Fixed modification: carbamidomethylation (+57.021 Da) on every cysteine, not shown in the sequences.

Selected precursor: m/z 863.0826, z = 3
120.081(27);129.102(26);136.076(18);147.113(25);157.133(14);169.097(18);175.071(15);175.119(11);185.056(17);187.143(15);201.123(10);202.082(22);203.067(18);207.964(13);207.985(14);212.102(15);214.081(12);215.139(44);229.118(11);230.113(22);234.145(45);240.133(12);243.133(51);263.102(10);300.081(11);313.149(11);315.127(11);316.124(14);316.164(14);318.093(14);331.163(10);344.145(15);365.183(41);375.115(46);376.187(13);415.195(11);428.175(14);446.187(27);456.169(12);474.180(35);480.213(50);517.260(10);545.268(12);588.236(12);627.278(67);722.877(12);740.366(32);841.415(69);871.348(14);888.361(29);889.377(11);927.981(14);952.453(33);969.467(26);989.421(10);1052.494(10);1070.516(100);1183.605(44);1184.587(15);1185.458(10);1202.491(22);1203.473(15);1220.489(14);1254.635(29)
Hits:
  DSN[Deamidated]GVNSNVTSGSLALTQTIFDMSK | 0.50
  DSN[Deamidated]GVNSNVTSGSLALTQTLFDMSK | 0.50
I/L variants: identical fragment masses.
Measured neutral mass: 2586.226 Da
Annotation (first sequence): 147.113 -> y1, 234.145 -> y2, 365.183 -> y3, 480.213 -> y4, 627.278 -> y5, 740.366 -> y6, 841.415 -> y7, 969.467 -> y8, 1070.516 -> y9, 1183.605 -> y10, 1254.635 -> y11, 203.067 -> b2, 318.093 -> b3, 375.115 -> b4, 474.180 -> b5, 588.236 -> b6, 888.361 -> b9, 989.421 -> b10, 1220.489 -> b13, 129.102 -> y1-H2O, 952.453 -> y8-NH3, 1052.494 -> y9-H2O, 1184.587 -> y23-NH3²⁺, 185.056 -> b2-H2O, 300.081 -> b3-H2O, 456.169 -> b5-H2O, 871.348 -> b9-NH3, 1202.491 -> b13-H2O, 1203.473 -> b13-NH3, 175.071 -> a2, 446.187 -> a5, 187.143 -> LT-CO internal, 201.123 -> VT internal, 202.082 -> NS internal, 212.102 -> TQ-H2O internal, 215.139 -> LT internal, 230.113 -> TQ internal, 263.102 -> FD internal, 313.149 -> TQT-H2O internal, 316.124 -> NSN internal, 331.163 -> TQT internal, 376.187 -> IFD internal, 415.195 -> VNSN internal, 120.081 -> imm(F)

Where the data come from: The peptides result from digestion with trypsin. Mass spectrometer Q Exactive, fragmentation HCD.